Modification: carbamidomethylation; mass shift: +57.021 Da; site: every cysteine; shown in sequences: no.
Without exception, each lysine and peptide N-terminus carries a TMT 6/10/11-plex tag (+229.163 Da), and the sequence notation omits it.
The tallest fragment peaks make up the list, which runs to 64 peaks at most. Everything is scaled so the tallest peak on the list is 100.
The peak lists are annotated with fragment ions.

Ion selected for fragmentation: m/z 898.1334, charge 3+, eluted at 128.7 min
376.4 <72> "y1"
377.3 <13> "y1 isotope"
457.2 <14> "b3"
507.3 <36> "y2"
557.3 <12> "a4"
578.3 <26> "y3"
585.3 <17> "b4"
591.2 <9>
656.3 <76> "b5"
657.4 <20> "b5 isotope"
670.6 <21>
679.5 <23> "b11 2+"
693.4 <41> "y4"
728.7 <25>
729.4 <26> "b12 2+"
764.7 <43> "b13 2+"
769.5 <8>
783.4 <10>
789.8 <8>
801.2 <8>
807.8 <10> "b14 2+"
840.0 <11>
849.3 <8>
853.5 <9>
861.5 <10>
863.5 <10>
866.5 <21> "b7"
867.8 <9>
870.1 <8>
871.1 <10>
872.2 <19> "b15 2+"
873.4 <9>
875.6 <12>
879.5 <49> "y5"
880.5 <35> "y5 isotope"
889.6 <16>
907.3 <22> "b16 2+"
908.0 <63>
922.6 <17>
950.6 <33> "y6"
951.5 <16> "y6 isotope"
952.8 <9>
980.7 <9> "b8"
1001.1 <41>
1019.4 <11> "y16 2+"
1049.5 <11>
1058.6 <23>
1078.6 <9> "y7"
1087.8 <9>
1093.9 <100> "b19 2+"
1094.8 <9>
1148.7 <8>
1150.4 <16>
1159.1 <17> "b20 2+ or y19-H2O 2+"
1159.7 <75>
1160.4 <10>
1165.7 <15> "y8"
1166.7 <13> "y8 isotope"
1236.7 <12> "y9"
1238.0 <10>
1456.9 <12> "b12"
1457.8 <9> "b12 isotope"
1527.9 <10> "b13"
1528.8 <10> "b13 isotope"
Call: GAVQAPLNTM[Oxidation]EVASQAWDAMK
Assignment confidence: 99%
Runners-up: -
Modifications: oxidation on M10
Matched intensity: 63%
Bond coverage: 15 of 20
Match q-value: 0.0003
Source protein: Formimidoyltransferase-cyclodeaminase (PAPYR_10839, A0ABQ8U6W1)

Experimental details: The sample originates from Paratrimastix pyriformis. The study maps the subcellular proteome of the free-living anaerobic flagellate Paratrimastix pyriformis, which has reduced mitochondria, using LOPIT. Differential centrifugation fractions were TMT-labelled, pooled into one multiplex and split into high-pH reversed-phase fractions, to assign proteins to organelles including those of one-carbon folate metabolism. Conditions of this sample: material: cells; tmt channels: differential centrifugation subcellular fractions (LOPIT). The protease here was trypsin. Which instrument and fragmentation? Orbitrap Fusion and CID. Low-resolution MS/MS; allow 0.5 m/z on fragment masses.